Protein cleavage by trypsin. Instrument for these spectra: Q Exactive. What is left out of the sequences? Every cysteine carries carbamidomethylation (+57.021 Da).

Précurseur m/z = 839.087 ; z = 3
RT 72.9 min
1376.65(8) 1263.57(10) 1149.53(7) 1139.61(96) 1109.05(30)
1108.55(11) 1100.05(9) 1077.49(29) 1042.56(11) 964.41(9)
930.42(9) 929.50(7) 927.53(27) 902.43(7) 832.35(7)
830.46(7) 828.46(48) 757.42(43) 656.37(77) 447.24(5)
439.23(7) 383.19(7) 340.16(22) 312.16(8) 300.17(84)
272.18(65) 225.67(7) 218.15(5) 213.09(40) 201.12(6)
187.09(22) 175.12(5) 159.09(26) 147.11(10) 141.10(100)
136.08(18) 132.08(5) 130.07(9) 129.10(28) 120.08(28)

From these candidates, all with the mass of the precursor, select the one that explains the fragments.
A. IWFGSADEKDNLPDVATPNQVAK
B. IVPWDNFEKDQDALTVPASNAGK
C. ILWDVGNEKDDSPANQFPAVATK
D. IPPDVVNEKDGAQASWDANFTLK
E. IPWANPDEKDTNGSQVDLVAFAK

Answer: A
The b and y ions that match come to 14 for A, 1 for B, 1 for C, 1 for D and 2 for E.

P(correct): 99%
Ion assignments: 147.11 (y(1)), 218.15 (y(2)), 656.37 (y(6)), 757.42 (y(7)), 828.46 (y(8)), 927.53 (y(9)), 1042.56 (y(10)), 1139.61 (y(11)), 1108.55 (y(21)++), 300.17 (b(2)), 447.24 (b(3)), 1149.53 (b(10)), 1263.57 (b(11)), 1376.65 (b(12)), 129.10 (y(1)-H2O), 201.12 (y(2)-NH3), 272.18 (a(2)), 213.09 (internal-PD), 312.16 (internal-PDV), 340.16 (internal-PNQ), 383.19 (internal-PDVA), 439.23 (internal-PNQV), 120.08 (F immonium), 159.09 (W immonium)